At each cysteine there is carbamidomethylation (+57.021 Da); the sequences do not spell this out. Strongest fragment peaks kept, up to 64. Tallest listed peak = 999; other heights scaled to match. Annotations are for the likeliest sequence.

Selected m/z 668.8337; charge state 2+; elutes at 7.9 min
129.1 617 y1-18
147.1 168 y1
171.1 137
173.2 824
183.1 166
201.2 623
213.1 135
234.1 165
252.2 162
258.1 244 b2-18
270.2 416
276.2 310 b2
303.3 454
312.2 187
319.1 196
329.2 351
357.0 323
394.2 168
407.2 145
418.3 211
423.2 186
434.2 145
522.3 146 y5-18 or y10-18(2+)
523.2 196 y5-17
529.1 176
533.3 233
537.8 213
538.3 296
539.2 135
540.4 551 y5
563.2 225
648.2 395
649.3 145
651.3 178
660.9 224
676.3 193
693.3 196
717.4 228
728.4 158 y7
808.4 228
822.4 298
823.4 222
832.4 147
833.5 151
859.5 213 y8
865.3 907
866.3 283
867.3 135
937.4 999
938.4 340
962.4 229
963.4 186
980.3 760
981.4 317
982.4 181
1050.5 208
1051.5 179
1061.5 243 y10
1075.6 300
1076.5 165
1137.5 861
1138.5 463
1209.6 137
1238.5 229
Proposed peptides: {"KFSDMSTPPQAK": "90%"}
Modified residues: none; Chemical formula: C58H93N15O19S; Calculated monoisotopic mass: 1335.6493 Da; Precursor error: +2.7 ppm; Intensity explained: 15%; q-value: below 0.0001; Protein match: Branched-chain-amino-acid aminotransferase (ilvE, A9A316); Position in protein: 146-157

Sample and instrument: The sample originates from Nitrosopumilus maritimus SCM1. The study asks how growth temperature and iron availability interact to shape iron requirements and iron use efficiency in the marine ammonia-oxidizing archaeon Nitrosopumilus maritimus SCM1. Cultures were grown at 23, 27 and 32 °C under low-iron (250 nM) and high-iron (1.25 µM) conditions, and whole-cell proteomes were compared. The peptides come from proteins digested with trypsin. The mass spectrometer was Orbitrap Fusion. Fragment tolerance: 0.5 m/z.